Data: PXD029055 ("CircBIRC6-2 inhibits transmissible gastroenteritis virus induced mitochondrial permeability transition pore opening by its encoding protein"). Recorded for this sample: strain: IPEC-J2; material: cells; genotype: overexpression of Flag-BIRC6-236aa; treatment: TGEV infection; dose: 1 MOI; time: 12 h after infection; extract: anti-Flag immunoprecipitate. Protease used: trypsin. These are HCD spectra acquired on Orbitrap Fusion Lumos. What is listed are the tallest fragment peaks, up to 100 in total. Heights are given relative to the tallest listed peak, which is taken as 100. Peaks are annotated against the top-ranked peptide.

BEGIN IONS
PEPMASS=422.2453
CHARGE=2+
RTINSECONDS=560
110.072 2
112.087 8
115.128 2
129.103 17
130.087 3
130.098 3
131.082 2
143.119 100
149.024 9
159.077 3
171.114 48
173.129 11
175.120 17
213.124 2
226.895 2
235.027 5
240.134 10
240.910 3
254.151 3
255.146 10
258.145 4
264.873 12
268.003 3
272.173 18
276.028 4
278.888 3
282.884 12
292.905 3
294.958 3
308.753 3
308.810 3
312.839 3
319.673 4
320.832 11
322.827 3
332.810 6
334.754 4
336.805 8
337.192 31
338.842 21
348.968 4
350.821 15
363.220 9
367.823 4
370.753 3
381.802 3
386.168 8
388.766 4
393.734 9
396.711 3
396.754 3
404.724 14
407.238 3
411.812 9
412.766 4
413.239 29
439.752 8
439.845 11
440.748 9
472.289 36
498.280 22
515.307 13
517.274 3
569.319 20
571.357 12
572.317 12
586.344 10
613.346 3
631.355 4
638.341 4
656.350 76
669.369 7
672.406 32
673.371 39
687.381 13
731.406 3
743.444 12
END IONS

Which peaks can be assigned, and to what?
m/z 175.120: y1
m/z 272.173: y2
m/z 515.307: y4
m/z 586.344: y5
m/z 673.371: y6
m/z 337.192: y6 2+
m/z 393.734: y7 2+
m/z 171.114: b2
m/z 258.145: b3
m/z 572.317: b6
m/z 669.369: b7
m/z 255.146: y2-NH3
m/z 498.280: y4-NH3
m/z 569.319: y5-NH3
m/z 656.350: y6-NH3
m/z 240.134: b3-H2O
m/z 143.119: a2
m/z 413.239: p-H2O 2+
m/z 131.082: int(SA-CO)
m/z 159.077: int(SA)
m/z 112.087: imm(R-NH3)

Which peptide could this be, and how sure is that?
GLSASRPR
Estimated probability: 0.99
Lower-ranked matches: none